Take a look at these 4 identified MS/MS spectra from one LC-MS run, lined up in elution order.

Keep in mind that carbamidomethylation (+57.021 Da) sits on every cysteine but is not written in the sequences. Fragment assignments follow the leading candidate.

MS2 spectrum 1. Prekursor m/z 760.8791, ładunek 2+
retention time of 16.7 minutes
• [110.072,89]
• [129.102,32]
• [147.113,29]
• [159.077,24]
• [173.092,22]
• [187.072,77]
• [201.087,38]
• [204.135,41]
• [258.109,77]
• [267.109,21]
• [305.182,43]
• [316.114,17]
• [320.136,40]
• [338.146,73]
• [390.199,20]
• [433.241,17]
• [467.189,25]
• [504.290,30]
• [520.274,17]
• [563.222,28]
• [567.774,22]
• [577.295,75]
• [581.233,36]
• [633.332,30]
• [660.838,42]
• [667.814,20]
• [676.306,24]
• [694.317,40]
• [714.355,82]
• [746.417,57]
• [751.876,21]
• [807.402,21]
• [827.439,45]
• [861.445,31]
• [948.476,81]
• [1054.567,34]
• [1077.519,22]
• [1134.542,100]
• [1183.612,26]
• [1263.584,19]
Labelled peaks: 147.113 is y1 +K, 204.135 is y2 +G, 305.182 is y3 +T, 433.241 is y5 +GA, 520.274 is y6 +S, 577.295 is y7 +G, 714.355 is y8 +H, 827.439 is y9 +I, 1054.567 is y11 +NI, 1183.612 is y12 +E, 660.838 is y13²⁺ +H, 201.087 is b2 +EA, 338.146 is b3 +H, 467.189 is b4 +E, 581.233 is b5 +N, 694.317 is b6 +I, 807.402 is b7 +I, 129.102 is y1-H2O, 320.136 is b3-H2O, 563.222 is b5-H2O, 676.306 is b6-H2O, 173.092 is a2, 751.876 is p-H2O²⁺, 159.077 is internal TG, 267.109 is internal HE, 110.072 is Imm-H
Likeliest peptide: EAHENIIHGSGATGK
Match confidence: secure

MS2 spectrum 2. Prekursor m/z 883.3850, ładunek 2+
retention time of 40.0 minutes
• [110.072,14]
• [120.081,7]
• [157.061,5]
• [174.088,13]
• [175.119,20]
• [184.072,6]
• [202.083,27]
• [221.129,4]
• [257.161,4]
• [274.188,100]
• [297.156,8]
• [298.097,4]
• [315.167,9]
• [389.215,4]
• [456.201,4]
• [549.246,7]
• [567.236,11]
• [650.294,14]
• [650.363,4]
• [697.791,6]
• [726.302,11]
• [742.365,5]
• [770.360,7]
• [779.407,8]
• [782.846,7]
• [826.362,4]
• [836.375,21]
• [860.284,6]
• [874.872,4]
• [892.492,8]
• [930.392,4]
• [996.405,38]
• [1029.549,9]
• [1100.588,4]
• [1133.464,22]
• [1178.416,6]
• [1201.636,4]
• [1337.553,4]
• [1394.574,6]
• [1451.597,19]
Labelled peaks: 175.119 is y1 +R, 274.188 is y2 +V, 389.215 is y3 +D, 549.246 is y4 +C, 650.294 is y5 +T, 836.375 is y6 +W, 996.405 is y7 +C, 1133.464 is y8 +H, 567.236 is y8²⁺, 1337.553 is y10 +GF, 1394.574 is y11 +G, 697.791 is y11²⁺, 1451.597 is y12 +G, 726.302 is y12²⁺, 782.846 is y13²⁺ +L, 826.362 is y14²⁺ +S, 202.083 is b2 +NS, 315.167 is b3 +L, 770.360 is b8, 930.392 is b9 +C, 257.161 is y2-NH3, 184.072 is b2-H2O, 297.156 is b3-H2O, 174.088 is a2, 742.365 is a8, 874.872 is p-NH3²⁺, 298.097 is internal HC, 110.072 is Imm-H, 120.081 is Imm-F
Likeliest peptide: NSLGGGFHCWTCDVR
Match confidence: secure

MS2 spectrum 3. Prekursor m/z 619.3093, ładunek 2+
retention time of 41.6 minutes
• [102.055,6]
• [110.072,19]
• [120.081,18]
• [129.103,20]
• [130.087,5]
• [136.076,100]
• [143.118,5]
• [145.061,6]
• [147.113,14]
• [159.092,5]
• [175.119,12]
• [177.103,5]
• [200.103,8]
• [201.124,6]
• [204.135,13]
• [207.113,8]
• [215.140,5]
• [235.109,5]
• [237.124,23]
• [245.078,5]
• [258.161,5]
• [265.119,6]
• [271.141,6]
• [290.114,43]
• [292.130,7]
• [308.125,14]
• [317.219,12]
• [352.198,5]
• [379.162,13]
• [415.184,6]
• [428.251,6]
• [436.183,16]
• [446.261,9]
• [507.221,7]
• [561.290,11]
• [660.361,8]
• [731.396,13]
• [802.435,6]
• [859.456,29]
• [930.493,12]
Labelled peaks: 147.113 is y1 +K, 204.135 is y2 +G, 317.219 is y3 +L, 446.261 is y4 +E, 561.290 is y5 +D, 660.361 is y6 +V, 731.396 is y7 +A, 802.435 is y8 +A, 859.456 is y9 +G, 930.493 is y10 +A, 145.061 is b1 +[Carbamyl]-T, 308.125 is b2 +Y, 379.162 is b3 +A, 436.183 is b4 +G, 507.221 is b5 +A, 129.103 is y1-H2O, 130.087 is y1-NH3, 428.251 is y4-H2O, 290.114 is b2-H2O, 200.103 is internal AGA, 207.113 is internal YA-CO, 235.109 is internal YA, 245.078 is internal DE, 271.141 is internal AGAA, 292.130 is internal YAG, 415.184 is internal AVDE, 102.055 is Imm-E, 136.076 is Imm-Y
Likeliest peptide: [Carbamyl]-TYAGAAVDELGK
Match confidence: secure

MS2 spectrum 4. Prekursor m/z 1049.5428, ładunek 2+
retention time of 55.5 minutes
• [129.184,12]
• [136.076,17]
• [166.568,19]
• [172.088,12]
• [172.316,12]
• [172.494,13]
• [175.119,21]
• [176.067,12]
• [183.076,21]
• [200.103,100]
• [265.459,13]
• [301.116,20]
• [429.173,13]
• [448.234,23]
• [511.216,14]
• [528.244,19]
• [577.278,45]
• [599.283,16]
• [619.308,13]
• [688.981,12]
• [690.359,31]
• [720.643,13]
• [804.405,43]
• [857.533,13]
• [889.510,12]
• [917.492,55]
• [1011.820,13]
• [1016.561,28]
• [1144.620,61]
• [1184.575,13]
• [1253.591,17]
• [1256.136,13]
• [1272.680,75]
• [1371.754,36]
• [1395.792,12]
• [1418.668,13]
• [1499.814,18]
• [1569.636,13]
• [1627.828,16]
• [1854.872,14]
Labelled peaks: 175.119 is y1 +R, 448.234 is y3 +CL, 577.278 is y4 +E, 690.359 is y5 +I, 804.405 is y6 +N, 917.492 is y7 +L, 1016.561 is y8 +V, 1144.620 is y9 +Q, 1272.680 is y10 +Q, 1371.754 is y11 +V, 1499.814 is y12 +Q, 200.103 is b2 +AQ, 528.244 is b6, 599.283 is b7 +A, 183.076 is b2-NH3, 511.216 is b6-NH3, 301.116 is internal DGGA
Likeliest peptide: AQVDGGAQVQQVLNIECLR
Match confidence: secure

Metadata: Sample source (organism): Homo sapiens. Experimental condition: clinical group: histologically normal; time: adult; material: kidney; extract: basic reversed-phase peptide fractionation; method: basic reversed-phase fractionation, LTQ Orbitrap Velos; fraction: 21. The peptide ions were fragmented by HCD.